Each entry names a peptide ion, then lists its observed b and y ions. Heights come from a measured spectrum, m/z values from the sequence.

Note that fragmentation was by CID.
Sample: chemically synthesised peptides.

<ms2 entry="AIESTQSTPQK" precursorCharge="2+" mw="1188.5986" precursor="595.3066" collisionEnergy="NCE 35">
<x>185.128 275.171 314.171 372.224 401.203 473.272 502.251 503.246 560.304 630.309 688.362 717.341 789.410 818.389 876.442 915.442 1005.485 1043.500</x>
<height>0.08 0.01 0.08 1.00 0.04 0.39 0.05 0.27 0.33 0.14 0.16 0.27 0.11 0.54 0.28 0.01 0.27 0.11</height>
<assignment>"b2" "y2" "b3" "y3" "b4" "y4" "b5" "y9(2+)" "y5" "b6" "y6" "b7" "y7" "b8" "y8" "b9" "y9" "b10"</assignment>
</ms2>

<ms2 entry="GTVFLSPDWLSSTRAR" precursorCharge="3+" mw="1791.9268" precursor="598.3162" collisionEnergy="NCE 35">
<x>258.145 405.213 488.770 518.297 546.283 590.337 638.326 694.868 702.382 768.402 774.396 817.936</x>
<height>0.03 0.05 0.09 0.14 0.36 0.02 0.51 0.65 0.01 1.00 0.01 0.17</height>
<assignment>"b3" "b4" "y8(2+)" "b5" "y9(2+)" "y5" "y11(2+)" "y12(2+)" "b7" "y13(2+)" "b14(2+)" "y14(2+)"</assignment>
</ms2>

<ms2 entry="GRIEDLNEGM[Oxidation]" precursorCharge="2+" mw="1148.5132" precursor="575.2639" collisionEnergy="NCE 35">
<x>166.053 214.130 223.075 327.214 352.117 456.257 464.230 466.160 492.741 571.283 684.367 694.271 798.410 823.314 927.453 936.398 984.474</x>
<height>0.09 0.04 0.44 0.05 0.20 0.44 0.02 0.59 0.08 0.02 0.83 0.23 0.72 0.04 1.00 0.06 0.56</height>
<assignment>"y1" "b2" "y2" "b3" "y3" "b4" "b8(2+)" "y4" "b9(2+)" "b5" "b6" "y6" "b7" "y7" "b8" "y8" "b9"</assignment>
</ms2>

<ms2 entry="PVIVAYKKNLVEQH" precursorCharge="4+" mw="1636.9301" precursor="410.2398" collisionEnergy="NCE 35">
<x>156.077 197.128 256.627 284.135 310.213 313.169 338.543 376.238 386.242 386.880 413.178 434.238 443.582 450.289 452.275 480.318 481.277 494.961 498.285 507.311 512.246 514.300 563.853 579.817 613.387 615.336 625.330 643.381 664.870 739.373</x>
<height>0.28 0.19 0.04 0.07 0.20 0.01 0.01 0.08 0.01 0.09 0.08 0.04 0.24 0.05 0.21 0.27 1.00 0.15 0.21 0.05 0.23 0.65 0.08 0.13 0.03 0.33 0.03 0.05 0.29 0.01</height>
<assignment>"y1" "b2" "y4(2+)" "y2" "b3" "y5(2+)" "b9(3+)" "b10(3+)" "b7(2+)" "y9(3+)" "y3" "y7(2+)" "y11(3+)" "b8(2+)" "b12(3+)" "b5" "y12(3+)" "b13(3+)" "y8(2+)" "b9(2+)" "y4" "y13(3+)" "b10(2+)" "y9(2+)" "b11(2+)" "y10(2+)" "y5" "b6" "y11(2+)" "y6"</assignment>
</ms2>

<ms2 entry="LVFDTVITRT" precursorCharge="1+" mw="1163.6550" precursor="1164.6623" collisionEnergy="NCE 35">
<x>475.255 490.298 576.303 589.367 675.371 690.414 788.455 805.441 889.503 952.510 1045.604 1051.578</x>
<height>0.01 0.02 0.04 0.13 0.06 1.00 0.05 0.04 0.01 0.01 0.26 0.01</height>
<assignment>"b4" "y4" "b5" "y5" "b6" "y6" "b7" "y7" "b8" "y8" "b9" "y9"</assignment>
</ms2>

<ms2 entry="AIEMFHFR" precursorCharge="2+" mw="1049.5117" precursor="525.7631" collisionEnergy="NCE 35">
<x>175.119 185.128 303.661 314.171 322.187 369.181 433.703 445.212 459.246 490.245 592.280 606.315 729.339 737.355 866.398 876.407</x>
<height>0.04 0.20 0.03 0.19 0.27 0.10 0.80 0.07 0.44 0.18 0.06 0.62 0.17 0.61 1.00 0.08</height>
<assignment>"y1" "b2" "y4(2+)" "b3" "y2" "y5(2+)" "y6(2+)" "b4" "y3" "y7(2+)" "b5" "y4" "b6" "y5" "y6" "b7"</assignment>
</ms2>

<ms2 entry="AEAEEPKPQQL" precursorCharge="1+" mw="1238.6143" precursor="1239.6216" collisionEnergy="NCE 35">
<x>485.272 530.209 613.367 627.262 710.420 755.357 839.462 852.410 968.505 980.468 1039.542 1108.527 1168.584</x>
<height>0.30 0.06 0.06 0.01 1.00 0.10 0.07 0.02 0.04 0.09 0.33 0.18 0.01</height>
<assignment>"y4" "b5" "y5" "b6" "y6" "b7" "y7" "b8" "y8" "b9" "y9" "b10" "y10"</assignment>
</ms2>

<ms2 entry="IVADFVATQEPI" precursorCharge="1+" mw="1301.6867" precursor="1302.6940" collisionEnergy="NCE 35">
<x>645.361 658.341 716.398 757.409 817.445 904.477 945.504 1074.547 1171.599 1189.610</x>
<height>0.06 0.03 0.06 0.02 0.03 0.02 0.18 1.00 0.02 0.02</height>
<assignment>"b6" "y6" "b7" "y7" "b8" "y8" "b9" "b10" "b11" "y11"</assignment>
</ms2>

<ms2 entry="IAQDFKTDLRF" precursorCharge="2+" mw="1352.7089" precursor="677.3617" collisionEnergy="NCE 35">
<x>313.187 322.187 428.214 435.271 463.758 521.272 550.298 575.282 585.301 594.822 620.820 651.346 703.377 779.441 804.425 919.452 926.509 1032.536 1041.536 1169.595</x>
<height>0.02 0.02 0.05 1.00 0.03 0.07 0.06 0.05 0.19 0.19 0.28 0.18 0.03 0.13 0.03 0.71 0.16 0.02 0.12 0.03</height>
<assignment>"b3" "y2" "b4" "y3" "y7(2+)" "y8(2+)" "y4" "b5" "y9(2+)" "b10(2+)" "y10(2+)" "y5" "b6" "y6" "b7" "b8" "y7" "b9" "y8" "y9"</assignment>
</ms2>

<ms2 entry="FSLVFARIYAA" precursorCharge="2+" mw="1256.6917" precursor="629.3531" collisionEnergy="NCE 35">
<x>235.108 324.155 348.192 411.237 437.239 447.260 455.761 467.779 512.303 549.311 555.819 584.829 593.341 594.329 664.378 665.366 811.446 821.467 910.515 934.551 1023.599 1097.614</x>
<height>0.07 0.06 0.07 0.03 0.04 0.15 0.04 0.06 0.09 0.35 0.04 1.00 0.16 0.12 0.21 0.09 0.56 0.16 0.15 0.32 0.07 0.37</height>
<assignment>"b2" "y3" "b3" "b7(2+)" "y4" "b4" "y8(2+)" "b8(2+)" "y9(2+)" "b9(2+)" "y10(2+)" "b10(2+)" "y5" "b5" "y6" "b6" "y7" "b7" "y8" "b8" "y9" "b9"</assignment>
</ms2>

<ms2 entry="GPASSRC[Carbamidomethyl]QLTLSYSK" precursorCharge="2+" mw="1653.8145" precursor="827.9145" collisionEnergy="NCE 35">
<x>234.145 313.151 358.661 397.208 400.183 406.232 422.690 470.261 479.232 484.240 529.756 550.276 556.284 586.298 597.324 628.327 629.814 671.843 698.372 711.346 715.359 716.314 750.877 799.404 811.456 844.373 939.515 957.457 1058.505 1099.545 1171.589 1255.646 1258.621 1342.678 1421.684 1429.710 1500.748 1508.716</x>
<height>0.05 0.03 0.03 0.35 0.03 0.03 0.03 0.03 0.07 0.72 0.07 0.05 0.15 0.17 0.32 0.15 0.12 0.08 0.53 0.12 0.35 0.27 0.07 0.18 1.00 0.18 0.10 0.42 0.28 0.07 0.57 0.05 0.25 0.03 0.13 0.03 0.02 0.03</height>
<assignment>"y2" "b4" "b7(2+)" "y3" "b5" "y7(2+)" "b8(2+)" "y8(2+)" "b9(2+)" "y4" "b10(2+)" "y9(2+)" "b6" "b11(2+)" "y5" "y10(2+)" "b12(2+)" "y11(2+)" "y6" "b13(2+)" "y12(2+)" "b7" "y13(2+)" "y14(2+)" "y7" "b8" "y8" "b9" "b10" "y9" "b11" "y10" "b12" "y11" "b13" "y12" "y13" "b14"</assignment>
</ms2>